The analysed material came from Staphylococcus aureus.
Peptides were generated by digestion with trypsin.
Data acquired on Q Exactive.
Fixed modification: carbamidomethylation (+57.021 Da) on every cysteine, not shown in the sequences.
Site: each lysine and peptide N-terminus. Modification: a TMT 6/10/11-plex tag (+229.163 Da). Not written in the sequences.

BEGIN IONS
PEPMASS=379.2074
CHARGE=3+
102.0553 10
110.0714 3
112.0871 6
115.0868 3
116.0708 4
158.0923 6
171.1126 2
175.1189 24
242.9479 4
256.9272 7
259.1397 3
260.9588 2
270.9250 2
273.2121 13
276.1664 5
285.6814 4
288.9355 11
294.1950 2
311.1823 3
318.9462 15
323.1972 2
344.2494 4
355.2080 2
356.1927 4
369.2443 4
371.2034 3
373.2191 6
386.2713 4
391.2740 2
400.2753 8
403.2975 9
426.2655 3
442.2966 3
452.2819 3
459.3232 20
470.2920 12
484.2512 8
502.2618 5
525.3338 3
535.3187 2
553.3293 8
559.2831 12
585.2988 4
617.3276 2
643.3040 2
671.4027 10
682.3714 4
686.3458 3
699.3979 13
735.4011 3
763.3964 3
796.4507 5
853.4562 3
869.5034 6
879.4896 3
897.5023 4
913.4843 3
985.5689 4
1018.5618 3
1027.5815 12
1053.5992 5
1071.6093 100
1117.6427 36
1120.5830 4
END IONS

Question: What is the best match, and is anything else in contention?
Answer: RTM[Oxidation]EPTR 99%

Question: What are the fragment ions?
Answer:
* 175.1189 = y1
* 276.1664 = y2
* 373.2191 = y3
* 502.2618 = y4
* 386.2713 = b1
* 763.3964 = b4
* 158.0923 = y1-NH3
* 259.1397 = y2-NH3
* 355.2080 = y3-H2O
* 356.1927 = y3-NH3
* 484.2512 = y4-H2O
* 585.2988 = y5-CH4SO
* 686.3458 = y6-CH4SO
* 470.2920 = b2-NH3
* 617.3276 = b3-NH3
* 699.3979 = b4-CH4SO
* 796.4507 = b5-CH4SO
* 897.5023 = b6-CH4SO
* 459.3232 = a2
* 735.4011 = a4
* 102.0553 = Imm-E
* 112.0871 = Imm-R-NH3

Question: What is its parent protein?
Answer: Chaperone protein DnaK (dnaK, P45554), residues 285 to 291; the same sequence is also encoded elsewhere (other genes: 2).